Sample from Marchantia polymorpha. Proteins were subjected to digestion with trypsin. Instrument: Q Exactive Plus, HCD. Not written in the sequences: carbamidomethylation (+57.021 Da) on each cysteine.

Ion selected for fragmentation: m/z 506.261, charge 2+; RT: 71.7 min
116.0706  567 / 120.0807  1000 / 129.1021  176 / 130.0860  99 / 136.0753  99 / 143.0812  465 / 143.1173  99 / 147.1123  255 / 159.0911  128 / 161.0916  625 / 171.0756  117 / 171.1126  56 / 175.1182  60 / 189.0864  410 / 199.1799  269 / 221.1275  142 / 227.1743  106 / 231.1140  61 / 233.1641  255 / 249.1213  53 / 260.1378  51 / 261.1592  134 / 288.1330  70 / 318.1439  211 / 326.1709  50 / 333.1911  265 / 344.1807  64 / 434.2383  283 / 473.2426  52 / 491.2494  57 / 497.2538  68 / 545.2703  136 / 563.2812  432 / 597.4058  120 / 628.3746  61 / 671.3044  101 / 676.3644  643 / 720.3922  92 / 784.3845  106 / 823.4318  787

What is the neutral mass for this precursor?
It is 1010.507 Da, since (m/z − 1.00728) × 2 gives that value.

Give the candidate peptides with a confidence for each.
* STFLETWK [0.99]

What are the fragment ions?
- 120.0807: immonium F
- 129.1021: y1-H2O
- 130.0860: y1-NH3
- 147.1123: y1
- 159.0911: immonium W
- 161.0916: a2
- 171.0756: b2-H2O
- 189.0864: b2
- 221.1275: int(TF-CO)
- 231.1140: int(TF-H2O)
- 233.1641: int(FL-CO)
- 249.1213: int(TF)
- 260.1378: int(TW-CO)
- 261.1592: int(FL)
- 288.1330: int(TW)
- 318.1439: b3-H2O
- 326.1709: int(LET-H2O)
- 333.1911: y2
- 344.1807: int(LET)
- 434.2383: y3
- 491.2494: int(TFLE)
- 497.2538: p-H2O^2
- 545.2703: y4-H2O
- 563.2812: y4
- 676.3644: y5
- 823.4318: y6

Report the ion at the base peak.
The peak at m/z 120.0807 is assigned to immonium F, which represents the immonium ion of phenylalanine.